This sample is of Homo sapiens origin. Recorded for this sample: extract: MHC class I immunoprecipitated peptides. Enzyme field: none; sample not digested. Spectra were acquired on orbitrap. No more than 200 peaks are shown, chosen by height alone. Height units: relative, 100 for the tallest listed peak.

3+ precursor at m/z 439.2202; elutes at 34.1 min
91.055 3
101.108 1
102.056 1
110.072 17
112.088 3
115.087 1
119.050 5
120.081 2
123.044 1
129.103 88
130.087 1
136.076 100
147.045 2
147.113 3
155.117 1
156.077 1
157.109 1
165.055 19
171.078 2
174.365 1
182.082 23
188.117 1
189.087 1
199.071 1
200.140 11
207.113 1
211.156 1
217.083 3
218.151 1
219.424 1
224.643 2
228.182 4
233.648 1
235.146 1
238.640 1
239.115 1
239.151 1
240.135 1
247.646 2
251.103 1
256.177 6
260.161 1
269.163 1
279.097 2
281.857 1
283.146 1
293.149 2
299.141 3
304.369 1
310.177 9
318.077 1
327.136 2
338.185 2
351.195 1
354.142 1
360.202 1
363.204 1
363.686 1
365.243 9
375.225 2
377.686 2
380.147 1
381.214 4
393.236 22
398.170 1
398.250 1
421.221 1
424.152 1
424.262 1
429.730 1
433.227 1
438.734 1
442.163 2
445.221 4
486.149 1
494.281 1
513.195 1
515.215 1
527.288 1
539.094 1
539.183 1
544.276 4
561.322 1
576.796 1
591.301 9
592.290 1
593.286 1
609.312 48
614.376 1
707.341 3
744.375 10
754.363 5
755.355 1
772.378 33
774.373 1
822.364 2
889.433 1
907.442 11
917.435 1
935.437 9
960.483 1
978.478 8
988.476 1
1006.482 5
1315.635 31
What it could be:
* RVHTDYYAKY: 99%
Chemical formula: C61H86N16O17
Precursor mass error: +2.3 ppm
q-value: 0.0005
Taxon: Homo sapiens
Measured neutral mass: 1314.639 Da
Identified fragments:
101.108: imm. K
110.072: imm. H
112.088: imm. R-NH3
120.081: b2-NH3++
136.076: imm. Y
182.082: y1+
188.117: b3-H2O++
189.087: internal-TD-CO
199.071: internal-TD-H2O
200.140: internal-AK
217.083: internal-TD
228.182: a2+
238.640: b4-H2O++
239.115: internal-HT
239.151: b2-NH3+
247.646: b4++
251.103: internal-DY-CO
256.177: b2+
279.097: internal-DY
293.149: y2-NH3+
299.141: internal-YY-CO
310.177: y2+
327.136: internal-YY
338.185: internal-VHT
354.142: internal-HTD
363.204: y3-H2O+
365.243: a3+
375.225: b3-H2O+
377.686: b6-H2O++
380.147: internal-TDY
381.214: y3+
393.236: b3+
398.170: internal-YYA
442.163: internal-DYY
494.281: b4+
544.276: y4+
591.301: b5-H2O+
592.290: b5-NH3+
609.312: b5+
707.341: y5+
744.375: a6+
754.363: b6-H2O+
755.355: b6-NH3+
772.378: b6+
822.364: y6+
907.442: a7+
917.435: b7-H2O+
935.437: b7+
978.478: a8+
988.476: b8-H2O+
1006.482: b8+